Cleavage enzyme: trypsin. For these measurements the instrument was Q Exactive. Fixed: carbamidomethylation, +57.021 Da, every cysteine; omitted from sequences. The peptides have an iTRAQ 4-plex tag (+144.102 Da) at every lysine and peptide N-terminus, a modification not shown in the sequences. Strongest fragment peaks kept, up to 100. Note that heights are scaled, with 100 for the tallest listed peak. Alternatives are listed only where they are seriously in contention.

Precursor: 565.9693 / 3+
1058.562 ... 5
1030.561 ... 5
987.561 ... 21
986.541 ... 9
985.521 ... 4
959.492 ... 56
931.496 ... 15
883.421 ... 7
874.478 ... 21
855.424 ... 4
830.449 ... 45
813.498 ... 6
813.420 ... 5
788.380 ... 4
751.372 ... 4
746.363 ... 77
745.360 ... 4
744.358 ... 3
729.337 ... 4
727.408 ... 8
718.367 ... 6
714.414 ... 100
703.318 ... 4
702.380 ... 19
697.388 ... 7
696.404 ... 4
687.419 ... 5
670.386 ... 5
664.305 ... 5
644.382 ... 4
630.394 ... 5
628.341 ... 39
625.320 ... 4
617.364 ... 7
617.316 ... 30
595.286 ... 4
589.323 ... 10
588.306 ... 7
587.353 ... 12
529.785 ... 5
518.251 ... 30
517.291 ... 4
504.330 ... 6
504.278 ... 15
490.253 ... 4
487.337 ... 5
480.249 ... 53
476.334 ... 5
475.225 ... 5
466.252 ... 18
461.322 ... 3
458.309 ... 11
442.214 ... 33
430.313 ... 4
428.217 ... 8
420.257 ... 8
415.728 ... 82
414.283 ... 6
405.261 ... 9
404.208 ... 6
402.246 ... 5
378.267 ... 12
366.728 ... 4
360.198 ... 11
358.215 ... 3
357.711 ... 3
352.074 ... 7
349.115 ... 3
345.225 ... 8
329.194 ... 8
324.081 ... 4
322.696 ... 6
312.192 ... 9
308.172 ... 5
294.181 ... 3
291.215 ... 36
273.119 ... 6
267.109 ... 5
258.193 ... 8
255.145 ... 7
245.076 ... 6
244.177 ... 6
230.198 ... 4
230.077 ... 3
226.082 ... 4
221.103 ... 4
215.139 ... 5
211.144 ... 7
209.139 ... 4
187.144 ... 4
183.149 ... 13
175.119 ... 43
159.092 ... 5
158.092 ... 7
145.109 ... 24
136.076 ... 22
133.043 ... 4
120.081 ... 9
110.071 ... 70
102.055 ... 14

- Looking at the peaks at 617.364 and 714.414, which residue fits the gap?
  The residue mass of proline (P) is 97.053, which matches the gap of 97.050.

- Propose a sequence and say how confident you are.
  MQNVEHVPLTLDR (prob. 99%)

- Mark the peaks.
  imm. E (102.055), imm. H (110.071), tag ion (145.109), y1-NH3 (158.092), y1 (175.119), y2-NH3 (273.119), int PLT-H2O (294.181), int PLT (312.192), y6²⁺ (357.711), b2 (404.208), b6²⁺ (442.214), a3 (490.253), y4 (504.278), b3 (518.251), b9-NH3²⁺ (588.306), a4 (589.323), b4 (617.316), y5 (617.364), y6-H2O (696.404), y6-NH3 (697.388), y6 (714.414), a5 (718.367), b5-NH3 (729.337), b5 (746.363), a6 (855.424), b6 (883.421)

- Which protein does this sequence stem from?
  Proteasome subunit beta type-1 (Psmb1, O09061), residues 185 to 197.